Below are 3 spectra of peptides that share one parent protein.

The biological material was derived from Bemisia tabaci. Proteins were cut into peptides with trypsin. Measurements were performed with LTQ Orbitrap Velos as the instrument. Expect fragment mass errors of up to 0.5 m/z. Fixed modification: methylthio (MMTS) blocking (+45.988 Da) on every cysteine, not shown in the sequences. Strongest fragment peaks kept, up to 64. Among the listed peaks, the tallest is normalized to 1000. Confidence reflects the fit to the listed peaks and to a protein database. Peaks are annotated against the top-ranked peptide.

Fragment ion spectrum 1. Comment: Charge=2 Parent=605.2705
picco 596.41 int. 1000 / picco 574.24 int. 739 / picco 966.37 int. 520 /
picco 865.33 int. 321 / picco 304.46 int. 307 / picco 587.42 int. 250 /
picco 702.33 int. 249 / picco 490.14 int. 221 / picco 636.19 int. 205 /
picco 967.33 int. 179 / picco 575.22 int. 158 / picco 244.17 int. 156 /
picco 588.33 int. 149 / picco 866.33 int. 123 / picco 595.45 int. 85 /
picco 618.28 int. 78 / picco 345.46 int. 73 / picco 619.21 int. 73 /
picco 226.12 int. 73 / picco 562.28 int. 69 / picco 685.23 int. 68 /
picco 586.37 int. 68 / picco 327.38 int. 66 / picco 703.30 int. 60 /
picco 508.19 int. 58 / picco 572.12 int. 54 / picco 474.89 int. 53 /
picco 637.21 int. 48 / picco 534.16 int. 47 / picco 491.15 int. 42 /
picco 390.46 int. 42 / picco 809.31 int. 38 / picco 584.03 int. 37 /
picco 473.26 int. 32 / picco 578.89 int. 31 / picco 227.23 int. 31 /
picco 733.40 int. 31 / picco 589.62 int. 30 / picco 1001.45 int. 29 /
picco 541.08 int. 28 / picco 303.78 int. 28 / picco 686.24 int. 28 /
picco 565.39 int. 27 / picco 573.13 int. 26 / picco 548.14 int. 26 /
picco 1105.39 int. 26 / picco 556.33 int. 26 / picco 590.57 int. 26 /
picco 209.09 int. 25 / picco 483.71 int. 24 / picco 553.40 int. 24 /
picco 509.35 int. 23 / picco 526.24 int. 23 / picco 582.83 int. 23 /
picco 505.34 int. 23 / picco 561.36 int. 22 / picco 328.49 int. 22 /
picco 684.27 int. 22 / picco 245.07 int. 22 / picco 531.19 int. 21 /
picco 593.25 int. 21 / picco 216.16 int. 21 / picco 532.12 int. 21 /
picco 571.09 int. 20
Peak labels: 574.24 (y6+), 702.33 (y7+ +Q), 865.33 (y8+ +Y), 966.37 (y9+ +T), 483.71 (y9++), 244.17 (b2+ +NE), 508.19 (b4+ +TY), 636.19 (b5+ +Q), 733.40 (b6+ +P), 556.33 (y6-H2O+), 684.27 (y7-H2O+), 226.12 (b2-H2O+), 490.14 (b4-H2O+), 618.28 (b5-H2O+), 216.16 (a2+), 596.41 (precursor-H2O++), 509.35 (b4+ 13C), 575.22 (y6+ 13C), 637.21 (b5+ 13C), 703.30 (y7+ 13C), 866.33 (y8+ 13C), 967.33 (y9+ 13C)
Assignment: NETYQPSGGEK
Estimated confidence: 0.99
Close rivals: none found

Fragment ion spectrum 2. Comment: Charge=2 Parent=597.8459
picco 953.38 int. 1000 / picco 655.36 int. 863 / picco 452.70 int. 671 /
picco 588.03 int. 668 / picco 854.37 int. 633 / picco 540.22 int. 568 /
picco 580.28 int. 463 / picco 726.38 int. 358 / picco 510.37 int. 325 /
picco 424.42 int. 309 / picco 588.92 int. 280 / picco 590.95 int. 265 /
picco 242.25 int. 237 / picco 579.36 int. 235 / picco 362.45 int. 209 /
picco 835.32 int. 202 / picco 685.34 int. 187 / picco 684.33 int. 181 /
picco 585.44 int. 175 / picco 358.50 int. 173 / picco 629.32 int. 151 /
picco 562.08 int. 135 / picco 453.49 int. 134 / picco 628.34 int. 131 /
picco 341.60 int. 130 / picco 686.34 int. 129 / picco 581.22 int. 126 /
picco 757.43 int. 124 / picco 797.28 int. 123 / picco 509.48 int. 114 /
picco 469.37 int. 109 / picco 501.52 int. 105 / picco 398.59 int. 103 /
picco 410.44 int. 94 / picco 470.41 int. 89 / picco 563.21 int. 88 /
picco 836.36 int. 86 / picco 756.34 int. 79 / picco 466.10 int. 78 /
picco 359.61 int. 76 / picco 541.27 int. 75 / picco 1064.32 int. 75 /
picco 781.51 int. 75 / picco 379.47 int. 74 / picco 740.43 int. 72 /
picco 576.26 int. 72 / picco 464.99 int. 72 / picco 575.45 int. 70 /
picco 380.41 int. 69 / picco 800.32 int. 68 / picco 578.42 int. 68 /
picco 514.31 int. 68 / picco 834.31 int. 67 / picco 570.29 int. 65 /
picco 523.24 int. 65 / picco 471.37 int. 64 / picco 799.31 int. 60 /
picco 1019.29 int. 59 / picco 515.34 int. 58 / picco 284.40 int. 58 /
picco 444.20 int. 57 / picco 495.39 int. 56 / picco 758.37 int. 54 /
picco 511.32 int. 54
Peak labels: 655.36 (y6+), 726.38 (y7+ +A), 797.28 (y8+ +A), 854.37 (y9+ +G), 953.38 (y10+ +V), 469.37 (b5+), 540.22 (b6+ +A), 523.24 (b6-NH3+), 242.25 (b2+ or y2-H2O+)
Assignment: IQVGAAPSPNLK
Estimated confidence: 0.99
Close rivals: none found

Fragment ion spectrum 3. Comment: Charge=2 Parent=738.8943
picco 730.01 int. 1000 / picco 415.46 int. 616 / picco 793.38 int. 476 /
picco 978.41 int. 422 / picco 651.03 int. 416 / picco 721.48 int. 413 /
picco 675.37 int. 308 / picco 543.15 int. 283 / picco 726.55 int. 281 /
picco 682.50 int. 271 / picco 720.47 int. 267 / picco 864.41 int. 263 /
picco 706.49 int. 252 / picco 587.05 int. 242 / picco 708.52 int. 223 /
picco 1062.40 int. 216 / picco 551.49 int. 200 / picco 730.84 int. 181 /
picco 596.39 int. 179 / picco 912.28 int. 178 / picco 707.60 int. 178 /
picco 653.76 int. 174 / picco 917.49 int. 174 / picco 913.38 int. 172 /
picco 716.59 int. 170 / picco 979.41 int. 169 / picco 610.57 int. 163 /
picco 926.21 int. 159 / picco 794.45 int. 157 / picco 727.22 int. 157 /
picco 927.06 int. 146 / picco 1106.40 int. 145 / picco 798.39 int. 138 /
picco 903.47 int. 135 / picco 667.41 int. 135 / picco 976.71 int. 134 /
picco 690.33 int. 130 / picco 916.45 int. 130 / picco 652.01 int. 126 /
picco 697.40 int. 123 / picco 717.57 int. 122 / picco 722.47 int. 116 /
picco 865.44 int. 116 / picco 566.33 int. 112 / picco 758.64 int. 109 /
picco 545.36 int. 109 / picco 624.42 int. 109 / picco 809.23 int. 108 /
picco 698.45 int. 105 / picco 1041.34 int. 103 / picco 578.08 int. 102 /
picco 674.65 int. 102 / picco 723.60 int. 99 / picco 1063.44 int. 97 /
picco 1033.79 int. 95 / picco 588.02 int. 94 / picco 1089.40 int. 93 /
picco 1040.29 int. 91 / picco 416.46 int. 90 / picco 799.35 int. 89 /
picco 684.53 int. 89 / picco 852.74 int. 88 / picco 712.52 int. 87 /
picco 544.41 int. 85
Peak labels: 415.46 (y5+), 543.15 (y6+ +K), 706.49 (y7+ +Y), 793.38 (y8+ +S), 864.41 (y9+ +A), 978.41 (y10+ +N), 1106.40 (y11+ +Q), 682.50 (y14++ +GSL), 1062.40 (b10+), 596.39 (b6-NH3+), 916.45 (b9-H2O+), 917.49 (b9-NH3+), 730.01 (precursor-H2O++), 416.46 (y5+ 13C), 794.45 (y8+ 13C), 865.44 (y9+ 13C), 979.41 (y10+ 13C), 1063.44 (b10+ 13C)
Assignment: IGSLQNASYKPGGGK
Estimated confidence: 0.99
Close rivals: none found

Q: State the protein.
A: Microtubule-associated protein (BEMITA_LOCUS13166, A0A9P0APD7).

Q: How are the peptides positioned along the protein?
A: IQVGAAPSPNLK (360-371), IGSLQNASYKPGGGK (377-391), NETYQPSGGEK (411-421).

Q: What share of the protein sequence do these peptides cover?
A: A total of 38 of 984 residues (4%).